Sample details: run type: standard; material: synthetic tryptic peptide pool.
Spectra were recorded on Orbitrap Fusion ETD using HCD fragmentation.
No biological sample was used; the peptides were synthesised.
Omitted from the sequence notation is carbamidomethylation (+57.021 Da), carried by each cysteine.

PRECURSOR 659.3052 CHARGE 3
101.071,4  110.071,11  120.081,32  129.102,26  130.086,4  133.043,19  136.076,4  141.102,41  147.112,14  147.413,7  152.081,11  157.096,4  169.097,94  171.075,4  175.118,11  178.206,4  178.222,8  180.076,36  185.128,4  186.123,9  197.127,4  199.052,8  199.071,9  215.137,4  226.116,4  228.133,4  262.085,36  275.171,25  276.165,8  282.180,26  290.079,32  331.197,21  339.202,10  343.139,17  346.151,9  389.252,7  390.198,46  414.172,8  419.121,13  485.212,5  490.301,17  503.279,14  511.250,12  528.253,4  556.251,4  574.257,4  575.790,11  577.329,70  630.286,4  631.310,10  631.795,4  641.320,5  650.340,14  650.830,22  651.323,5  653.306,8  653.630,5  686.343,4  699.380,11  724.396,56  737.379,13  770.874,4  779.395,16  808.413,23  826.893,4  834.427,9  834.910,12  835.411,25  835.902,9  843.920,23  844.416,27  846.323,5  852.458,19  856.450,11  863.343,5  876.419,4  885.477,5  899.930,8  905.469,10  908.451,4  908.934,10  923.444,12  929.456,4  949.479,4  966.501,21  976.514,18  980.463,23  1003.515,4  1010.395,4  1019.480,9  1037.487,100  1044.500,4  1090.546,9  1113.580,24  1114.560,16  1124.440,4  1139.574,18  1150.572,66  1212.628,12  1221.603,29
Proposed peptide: CEECGKVFNQFSTLTR (99%)
Chemical formula: C83H130N24O28S2
Calculated monoisotopic mass: 1974.8928 Da
Matched intensity: 37%
Bonds covered: 14 of 15
Peaks accounted for:
101.07	immonium Q
120.08	immonium F
133.04	a1
175.12	y1
186.12	y3-H2O++
262.09	a2
276.17	y2
290.08	b2
346.15	int(CGK)
389.25	y3
419.12	b3
490.30	y4
577.33	y5
653.31	parent-H2O+++
653.63	parent-NH3+++
699.38	y12++
724.40	y6
770.87	y13-NH3++
779.40	y13++
834.43	y7-H2O
834.91	y14-H2O++
835.41	y7-NH3
843.92	y14++
844.42	y14++ M+1
846.32	b7-NH3
852.46	y7
863.34	b7
899.93	y15-NH3++
908.45	y15++
949.48	y8-NH3
966.50	y8
1010.40	b8
1113.58	y9
1124.44	b9
1212.63	y10